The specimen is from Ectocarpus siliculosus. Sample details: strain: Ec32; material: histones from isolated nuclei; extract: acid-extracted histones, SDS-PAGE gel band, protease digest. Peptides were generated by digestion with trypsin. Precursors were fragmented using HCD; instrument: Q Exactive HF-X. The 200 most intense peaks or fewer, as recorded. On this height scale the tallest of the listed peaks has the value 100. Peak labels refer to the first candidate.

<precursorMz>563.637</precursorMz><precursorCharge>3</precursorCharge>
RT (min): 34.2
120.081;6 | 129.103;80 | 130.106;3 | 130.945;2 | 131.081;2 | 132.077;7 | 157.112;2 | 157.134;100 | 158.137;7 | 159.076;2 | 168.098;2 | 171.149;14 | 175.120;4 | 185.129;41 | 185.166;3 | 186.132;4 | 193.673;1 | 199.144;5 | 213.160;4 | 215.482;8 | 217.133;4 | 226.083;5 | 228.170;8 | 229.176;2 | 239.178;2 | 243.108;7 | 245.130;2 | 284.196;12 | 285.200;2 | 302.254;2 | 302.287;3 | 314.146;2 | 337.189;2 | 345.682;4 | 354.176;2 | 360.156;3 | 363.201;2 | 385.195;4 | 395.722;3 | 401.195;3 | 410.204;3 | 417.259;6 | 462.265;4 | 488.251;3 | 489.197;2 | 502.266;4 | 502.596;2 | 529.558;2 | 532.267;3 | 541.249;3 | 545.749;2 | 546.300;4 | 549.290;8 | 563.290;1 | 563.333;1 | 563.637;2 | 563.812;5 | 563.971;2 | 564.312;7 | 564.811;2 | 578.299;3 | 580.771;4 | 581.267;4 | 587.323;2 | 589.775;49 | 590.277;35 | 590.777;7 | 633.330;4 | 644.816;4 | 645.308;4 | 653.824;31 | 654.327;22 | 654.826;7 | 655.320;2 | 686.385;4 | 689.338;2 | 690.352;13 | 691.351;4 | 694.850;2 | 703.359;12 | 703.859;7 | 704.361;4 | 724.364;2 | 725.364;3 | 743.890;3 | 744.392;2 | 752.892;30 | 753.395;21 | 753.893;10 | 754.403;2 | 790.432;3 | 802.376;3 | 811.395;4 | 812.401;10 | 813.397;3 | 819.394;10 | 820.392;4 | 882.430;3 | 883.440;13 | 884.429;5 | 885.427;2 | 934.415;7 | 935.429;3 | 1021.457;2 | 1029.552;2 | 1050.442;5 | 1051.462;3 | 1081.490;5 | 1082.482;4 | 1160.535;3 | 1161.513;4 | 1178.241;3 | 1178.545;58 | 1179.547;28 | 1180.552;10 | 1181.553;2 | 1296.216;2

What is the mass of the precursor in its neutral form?
Computed: 1687.889 Da. Method: (m/z − 1.00728) × 3.

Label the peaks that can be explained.
417.259 y3, 546.300 y4, 633.330 y5, 690.352 y6, 345.682 y6^2, 819.394 y7, 410.204 y7^2, 934.415 y8, 1081.490 y9, 541.249 y9^2, 1178.545 y10, 589.775 y10^2, 653.824 y11^2, 703.359 y12^2, 752.892 y13^2, 502.266 y13^3, 185.129 b2, 284.196 b3, 129.103 y1-18, 802.376 y7-17, 401.195 y7-18^2, 1160.535 y10-18, 1161.513 y10-17, 580.771 y10-18^2, 581.267 y10-17^2, 644.816 y11-18^2, 645.308 y11-17^2, 694.850 y12-17^2, 743.890 y13-18^2, 157.134 a2, 563.637 precursor^3, 171.149 int. VV-28, 185.166 int. IV-28, 199.144 int. VV, 213.160 int. IV, 217.133 int. PF-28, 228.170 int. VK, 245.130 int. PF, 360.156 int. PFD, 488.251 int. KPFD, 489.197 int. PFDE, 120.081 imm F, 130.106 y1-18 13C, 158.137 a2 13C, 186.132 b2 13C, 229.176 int. VK 13C, 285.200 b3 13C, 502.596 y13^3 13C, 563.971 precursor^3 13C, 590.277 y10^2 13C, 590.777 y10^2 13C2, 654.327 y11^2 13C, 654.826 y11^2 13C2, 691.351 y6 13C, 703.859 y12^2 13C, 704.361 y12^2 13C2, 744.392 y13-18^2 13C, 753.395 y13^2 13C, 753.893 y13^2 13C2, 820.392 y7 13C, 1179.547 y10 13C, 1180.552 y10 13C2, 1181.553 y10 13C3

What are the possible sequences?
AIVVKPFDEGSENRK, probability 0.99